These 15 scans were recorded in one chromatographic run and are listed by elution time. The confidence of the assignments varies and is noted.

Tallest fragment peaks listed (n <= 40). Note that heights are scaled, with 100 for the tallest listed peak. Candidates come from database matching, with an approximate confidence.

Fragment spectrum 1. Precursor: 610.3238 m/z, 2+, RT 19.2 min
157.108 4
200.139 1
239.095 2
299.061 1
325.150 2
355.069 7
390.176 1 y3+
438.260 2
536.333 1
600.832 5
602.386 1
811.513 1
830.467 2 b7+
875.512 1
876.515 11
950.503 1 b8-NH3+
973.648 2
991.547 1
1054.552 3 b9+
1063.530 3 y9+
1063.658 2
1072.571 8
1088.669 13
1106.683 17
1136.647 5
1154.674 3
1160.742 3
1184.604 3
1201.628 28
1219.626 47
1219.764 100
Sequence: RPHVSPRHSF (confidence 0.90)

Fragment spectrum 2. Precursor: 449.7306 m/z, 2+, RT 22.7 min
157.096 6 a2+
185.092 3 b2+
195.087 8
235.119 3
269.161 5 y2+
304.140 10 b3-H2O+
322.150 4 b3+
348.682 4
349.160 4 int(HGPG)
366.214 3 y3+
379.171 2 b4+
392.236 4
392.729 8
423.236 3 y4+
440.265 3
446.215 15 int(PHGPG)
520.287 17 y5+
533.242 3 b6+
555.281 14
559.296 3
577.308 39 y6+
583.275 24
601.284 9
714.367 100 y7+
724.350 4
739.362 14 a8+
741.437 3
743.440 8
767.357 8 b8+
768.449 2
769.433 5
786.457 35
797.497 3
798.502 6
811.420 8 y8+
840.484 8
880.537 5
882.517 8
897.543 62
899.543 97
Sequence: SPHGPGPHL (confidence 0.99)

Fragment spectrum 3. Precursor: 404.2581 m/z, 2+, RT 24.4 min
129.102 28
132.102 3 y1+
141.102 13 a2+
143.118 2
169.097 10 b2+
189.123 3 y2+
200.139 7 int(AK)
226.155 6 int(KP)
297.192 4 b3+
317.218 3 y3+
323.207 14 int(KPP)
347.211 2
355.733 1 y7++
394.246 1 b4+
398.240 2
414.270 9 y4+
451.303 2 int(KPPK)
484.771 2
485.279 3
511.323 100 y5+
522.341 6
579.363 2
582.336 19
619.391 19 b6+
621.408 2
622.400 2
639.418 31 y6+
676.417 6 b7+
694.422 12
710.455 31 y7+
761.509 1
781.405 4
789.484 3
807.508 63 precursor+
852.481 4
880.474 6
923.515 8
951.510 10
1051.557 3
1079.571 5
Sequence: PAKPPKGL (confidence 0.99)

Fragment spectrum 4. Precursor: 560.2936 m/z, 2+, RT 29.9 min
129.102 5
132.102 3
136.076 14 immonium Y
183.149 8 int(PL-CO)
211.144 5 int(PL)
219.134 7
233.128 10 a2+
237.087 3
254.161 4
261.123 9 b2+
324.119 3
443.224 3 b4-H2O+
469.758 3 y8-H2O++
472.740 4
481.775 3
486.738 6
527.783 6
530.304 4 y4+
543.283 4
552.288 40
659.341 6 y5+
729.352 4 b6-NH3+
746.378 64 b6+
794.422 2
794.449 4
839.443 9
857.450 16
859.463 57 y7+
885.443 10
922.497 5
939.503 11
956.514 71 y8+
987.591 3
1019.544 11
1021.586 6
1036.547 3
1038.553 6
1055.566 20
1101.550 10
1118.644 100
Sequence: YPLSERQQV (confidence 0.99)

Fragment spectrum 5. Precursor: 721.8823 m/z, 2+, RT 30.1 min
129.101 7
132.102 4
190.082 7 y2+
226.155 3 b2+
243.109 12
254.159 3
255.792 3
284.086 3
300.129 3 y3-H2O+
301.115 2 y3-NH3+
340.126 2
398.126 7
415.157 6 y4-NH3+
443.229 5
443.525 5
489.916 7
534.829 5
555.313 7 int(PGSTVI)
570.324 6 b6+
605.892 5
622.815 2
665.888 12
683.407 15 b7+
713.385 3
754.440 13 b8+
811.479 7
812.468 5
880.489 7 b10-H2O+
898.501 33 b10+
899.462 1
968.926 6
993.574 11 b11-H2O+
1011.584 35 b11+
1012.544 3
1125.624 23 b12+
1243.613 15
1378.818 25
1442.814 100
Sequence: KPGSTVIAGSINQNG (confidence 0.99)

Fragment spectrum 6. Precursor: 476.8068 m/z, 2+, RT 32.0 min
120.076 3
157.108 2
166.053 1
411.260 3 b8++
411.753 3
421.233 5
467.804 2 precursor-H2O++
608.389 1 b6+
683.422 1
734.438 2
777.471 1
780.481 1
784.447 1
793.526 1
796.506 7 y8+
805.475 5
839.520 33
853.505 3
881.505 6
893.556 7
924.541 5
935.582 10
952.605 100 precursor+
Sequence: RPLGALGRL (confidence 0.90)

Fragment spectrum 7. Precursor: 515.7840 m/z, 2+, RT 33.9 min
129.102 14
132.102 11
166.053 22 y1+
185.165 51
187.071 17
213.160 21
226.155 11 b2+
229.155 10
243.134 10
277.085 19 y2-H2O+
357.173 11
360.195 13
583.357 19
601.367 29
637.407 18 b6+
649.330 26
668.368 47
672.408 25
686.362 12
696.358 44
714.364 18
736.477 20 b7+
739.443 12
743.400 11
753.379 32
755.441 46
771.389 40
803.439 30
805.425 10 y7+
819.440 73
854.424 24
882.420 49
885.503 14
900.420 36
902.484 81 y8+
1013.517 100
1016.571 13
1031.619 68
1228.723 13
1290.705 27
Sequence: KPNIAIVEM[+15.9949] (confidence 0.90)

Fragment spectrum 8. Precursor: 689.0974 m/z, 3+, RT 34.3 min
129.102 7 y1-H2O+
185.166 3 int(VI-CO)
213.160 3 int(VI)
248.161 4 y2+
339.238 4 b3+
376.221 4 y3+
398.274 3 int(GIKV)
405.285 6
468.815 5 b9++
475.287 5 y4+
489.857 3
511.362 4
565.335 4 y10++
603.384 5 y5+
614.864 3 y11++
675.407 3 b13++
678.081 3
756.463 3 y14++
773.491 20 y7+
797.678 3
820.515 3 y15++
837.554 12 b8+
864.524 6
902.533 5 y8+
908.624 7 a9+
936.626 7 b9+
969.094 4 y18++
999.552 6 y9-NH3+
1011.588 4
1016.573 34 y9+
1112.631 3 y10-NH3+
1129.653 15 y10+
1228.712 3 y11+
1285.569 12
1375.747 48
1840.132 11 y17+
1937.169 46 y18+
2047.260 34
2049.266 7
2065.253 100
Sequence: KPISKAVIVLNEGIKVQTK (confidence 0.99)

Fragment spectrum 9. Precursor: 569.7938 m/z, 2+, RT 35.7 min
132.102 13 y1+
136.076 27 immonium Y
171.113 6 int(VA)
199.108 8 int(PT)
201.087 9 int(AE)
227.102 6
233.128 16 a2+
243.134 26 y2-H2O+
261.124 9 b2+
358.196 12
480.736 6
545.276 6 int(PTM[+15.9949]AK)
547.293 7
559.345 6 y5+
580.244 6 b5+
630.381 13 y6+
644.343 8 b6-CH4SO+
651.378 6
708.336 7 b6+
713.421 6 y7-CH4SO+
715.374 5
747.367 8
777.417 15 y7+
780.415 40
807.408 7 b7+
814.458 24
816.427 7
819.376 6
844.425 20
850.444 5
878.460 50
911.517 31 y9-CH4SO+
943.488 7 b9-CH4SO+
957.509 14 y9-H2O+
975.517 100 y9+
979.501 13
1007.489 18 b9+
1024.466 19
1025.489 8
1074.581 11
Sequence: YPTM[+15.9949]AKVAEL (confidence 0.99)

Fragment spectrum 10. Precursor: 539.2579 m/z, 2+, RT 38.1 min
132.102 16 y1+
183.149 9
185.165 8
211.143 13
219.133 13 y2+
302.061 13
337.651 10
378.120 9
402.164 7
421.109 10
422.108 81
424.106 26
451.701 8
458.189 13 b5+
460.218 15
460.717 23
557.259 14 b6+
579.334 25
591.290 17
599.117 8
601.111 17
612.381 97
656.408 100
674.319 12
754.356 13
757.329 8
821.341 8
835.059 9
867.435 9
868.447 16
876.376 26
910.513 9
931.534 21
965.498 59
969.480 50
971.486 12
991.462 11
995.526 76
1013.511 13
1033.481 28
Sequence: SPDSAVSNTSL (confidence 0.90)

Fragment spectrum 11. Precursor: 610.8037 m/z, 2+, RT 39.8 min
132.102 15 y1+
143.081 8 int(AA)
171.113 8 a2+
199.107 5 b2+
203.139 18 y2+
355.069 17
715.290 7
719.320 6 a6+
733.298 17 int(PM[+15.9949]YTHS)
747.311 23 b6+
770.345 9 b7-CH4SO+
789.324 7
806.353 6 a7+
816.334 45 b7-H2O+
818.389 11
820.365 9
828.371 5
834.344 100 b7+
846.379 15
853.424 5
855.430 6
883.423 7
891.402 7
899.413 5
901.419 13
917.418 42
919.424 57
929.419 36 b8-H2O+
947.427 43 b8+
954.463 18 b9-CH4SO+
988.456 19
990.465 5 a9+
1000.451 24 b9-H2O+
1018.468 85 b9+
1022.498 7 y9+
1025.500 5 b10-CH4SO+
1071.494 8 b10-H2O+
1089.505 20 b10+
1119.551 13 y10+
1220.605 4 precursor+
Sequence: TPM[+15.9949]YTHSIAAL (confidence 0.98)

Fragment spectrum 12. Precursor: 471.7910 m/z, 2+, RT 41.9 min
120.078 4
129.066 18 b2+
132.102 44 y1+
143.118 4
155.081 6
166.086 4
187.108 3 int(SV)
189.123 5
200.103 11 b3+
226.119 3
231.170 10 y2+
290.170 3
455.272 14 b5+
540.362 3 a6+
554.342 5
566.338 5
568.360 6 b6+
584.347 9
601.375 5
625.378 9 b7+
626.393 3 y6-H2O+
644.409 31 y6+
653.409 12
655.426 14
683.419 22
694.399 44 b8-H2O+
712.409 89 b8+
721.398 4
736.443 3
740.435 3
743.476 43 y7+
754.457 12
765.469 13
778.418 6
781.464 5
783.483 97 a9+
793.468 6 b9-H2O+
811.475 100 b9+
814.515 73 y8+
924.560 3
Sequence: GAAVRIGSVL (confidence 0.99)

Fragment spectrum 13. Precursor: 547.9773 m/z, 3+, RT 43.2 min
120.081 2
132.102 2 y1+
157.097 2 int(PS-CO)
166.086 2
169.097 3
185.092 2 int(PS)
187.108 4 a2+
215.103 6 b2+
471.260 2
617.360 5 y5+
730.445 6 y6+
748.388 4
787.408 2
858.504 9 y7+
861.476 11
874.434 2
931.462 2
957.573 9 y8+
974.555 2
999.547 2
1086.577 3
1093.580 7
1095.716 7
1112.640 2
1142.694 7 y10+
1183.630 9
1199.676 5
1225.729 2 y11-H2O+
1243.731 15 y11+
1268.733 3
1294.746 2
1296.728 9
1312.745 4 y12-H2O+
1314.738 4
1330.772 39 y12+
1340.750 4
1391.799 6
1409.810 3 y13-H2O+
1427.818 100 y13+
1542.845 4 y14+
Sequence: VDPSTGKVQLTRDII (confidence 0.99)

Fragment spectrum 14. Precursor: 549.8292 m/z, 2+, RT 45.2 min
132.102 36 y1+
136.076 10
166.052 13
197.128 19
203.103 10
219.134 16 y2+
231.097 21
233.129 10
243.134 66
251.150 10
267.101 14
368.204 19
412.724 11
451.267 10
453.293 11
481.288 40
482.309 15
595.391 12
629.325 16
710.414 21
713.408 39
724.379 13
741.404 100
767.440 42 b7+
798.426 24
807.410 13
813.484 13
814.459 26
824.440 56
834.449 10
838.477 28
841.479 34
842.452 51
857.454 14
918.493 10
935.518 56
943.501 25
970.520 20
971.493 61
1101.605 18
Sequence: SPVKINQISL (confidence 0.50)

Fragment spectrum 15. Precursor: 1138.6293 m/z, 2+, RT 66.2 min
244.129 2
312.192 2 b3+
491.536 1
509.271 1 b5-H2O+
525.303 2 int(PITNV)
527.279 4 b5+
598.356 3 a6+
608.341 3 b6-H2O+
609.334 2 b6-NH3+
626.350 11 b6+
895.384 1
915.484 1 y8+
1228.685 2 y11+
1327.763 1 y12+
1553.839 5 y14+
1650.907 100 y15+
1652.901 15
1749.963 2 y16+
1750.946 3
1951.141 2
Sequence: TPITNVPPEVTVLTNSPVELR (confidence 0.90)

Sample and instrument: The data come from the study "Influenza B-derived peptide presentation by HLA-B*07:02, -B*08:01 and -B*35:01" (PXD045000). Organism(s): Homo sapiens. The study identifies influenza B virus peptides presented by HLA-B*07:02, -B*08:01 and -B*35:01, using C1R B-lymphoblastoid cells transfected with each allele, infected with influenza B or left uninfected, and profiling HLA class I immunopeptidomes. This deposit holds the uninfected C1R.B*07:02 and C1R.B*35:01 samples, each split into 9 peptide fraction pools. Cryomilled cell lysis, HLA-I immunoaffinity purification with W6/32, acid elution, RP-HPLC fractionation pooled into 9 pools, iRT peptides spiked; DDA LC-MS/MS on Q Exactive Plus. Experimental condition: strain: C1R.B*07:02; material: B-lymphoblastoid cells; genotype: transfected with HLA-B*07:02; treatment: uninfected; extract: HLA class I peptides immunopurified with W6/32 antibody; fraction: pool 9. Undigested sample; no protease applied.